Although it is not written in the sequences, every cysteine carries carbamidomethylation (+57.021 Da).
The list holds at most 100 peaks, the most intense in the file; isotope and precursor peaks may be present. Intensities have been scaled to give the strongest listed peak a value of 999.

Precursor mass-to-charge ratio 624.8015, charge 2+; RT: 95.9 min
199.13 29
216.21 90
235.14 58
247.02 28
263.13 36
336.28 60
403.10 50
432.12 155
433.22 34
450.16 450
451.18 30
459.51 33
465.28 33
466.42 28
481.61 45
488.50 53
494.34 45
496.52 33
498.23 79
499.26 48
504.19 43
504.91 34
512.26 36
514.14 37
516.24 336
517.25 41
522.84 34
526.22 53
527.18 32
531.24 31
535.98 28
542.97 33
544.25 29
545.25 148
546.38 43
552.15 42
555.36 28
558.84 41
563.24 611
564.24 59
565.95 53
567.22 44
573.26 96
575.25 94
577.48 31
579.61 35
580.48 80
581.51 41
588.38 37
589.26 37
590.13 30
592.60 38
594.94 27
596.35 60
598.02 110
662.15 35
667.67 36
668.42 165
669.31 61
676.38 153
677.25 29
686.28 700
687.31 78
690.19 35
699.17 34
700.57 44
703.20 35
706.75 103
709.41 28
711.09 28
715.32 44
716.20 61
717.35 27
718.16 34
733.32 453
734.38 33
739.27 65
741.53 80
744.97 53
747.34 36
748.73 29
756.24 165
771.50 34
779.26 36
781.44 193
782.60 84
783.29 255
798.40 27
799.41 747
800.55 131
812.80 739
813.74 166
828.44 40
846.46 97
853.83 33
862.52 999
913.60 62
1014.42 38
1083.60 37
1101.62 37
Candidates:
1. ADTDLGLINTSE (very strong)
Elemental formula: C51H85N13O23
Calculated mass: 1247.5881 Da
Bonds covered: 8 of 11
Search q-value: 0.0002
Organism: Schizosaccharomyces pombe
Interpreted peaks:
235.14  y2 +SE
336.28  y3 +T
450.16  y4 +N
563.24  y5 +I
676.38  y6 +L
733.32  y7 +G
846.46  y8 +L
403.10  b4
516.24  b5 +L
573.26  b6 +G
686.28  b7 +L
799.41  b8 +I
913.60  b9 +N
1014.42  b10 +T
1101.62  b11 +S
432.12  y4-H2O
715.32  y7-H2O
828.44  y8-H2O
498.23  b5-H2O
668.42  b7-H2O
781.44  b8-H2O
1083.60  b11-H2O
545.25  y5-H2O or a6
451.18  y4 13C
517.25  b5 13C
564.24  y5 13C
669.31  b7-H2O 13C
677.25  y6 13C
687.31  b7 13C
734.38  y7 13C
782.60  b8-H2O 13C
800.55  b8 13C

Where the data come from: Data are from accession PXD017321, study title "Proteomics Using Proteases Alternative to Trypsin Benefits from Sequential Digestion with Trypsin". The sample was sourced from Schizosaccharomyces pombe OY26. The sample: strain: oy26; material: whole cell lysate; extract: in-gel digest with GluC. Proteins were digested with Glu-C. Instrument and fragmentation method: LTQ Orbitrap Elite, CID. Fragment tolerance: 0.5 m/z.